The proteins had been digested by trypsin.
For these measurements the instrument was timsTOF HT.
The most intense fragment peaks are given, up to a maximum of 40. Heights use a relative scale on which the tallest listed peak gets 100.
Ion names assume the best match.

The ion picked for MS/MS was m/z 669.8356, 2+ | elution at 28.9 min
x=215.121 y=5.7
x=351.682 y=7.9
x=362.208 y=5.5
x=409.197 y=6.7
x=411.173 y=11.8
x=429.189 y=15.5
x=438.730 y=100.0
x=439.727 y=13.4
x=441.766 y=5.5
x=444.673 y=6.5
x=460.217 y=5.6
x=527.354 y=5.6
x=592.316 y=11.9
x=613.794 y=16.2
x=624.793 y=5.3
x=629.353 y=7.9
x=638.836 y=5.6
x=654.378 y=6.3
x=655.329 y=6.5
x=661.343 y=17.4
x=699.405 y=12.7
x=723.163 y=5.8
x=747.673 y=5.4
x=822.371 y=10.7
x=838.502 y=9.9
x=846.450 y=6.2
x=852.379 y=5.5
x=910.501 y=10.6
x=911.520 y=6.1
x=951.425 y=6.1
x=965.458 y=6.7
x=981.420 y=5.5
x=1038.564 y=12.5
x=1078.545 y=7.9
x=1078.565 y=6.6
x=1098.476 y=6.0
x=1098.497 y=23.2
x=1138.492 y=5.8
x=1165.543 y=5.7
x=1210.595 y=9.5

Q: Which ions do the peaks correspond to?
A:
- 411.173: b3-H2O
- 429.189: b3
- 592.316: y10-H2O++
- 661.343: prec-NH3++
- 699.405: y6
- 852.379: b7
- 910.501: y8
- 965.458: b8
- 1038.564: y9
- 1078.545: b9

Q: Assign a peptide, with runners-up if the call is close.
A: HYQPNPDILNK (confidence 0.90)

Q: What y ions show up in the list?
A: y6, y8 and y9.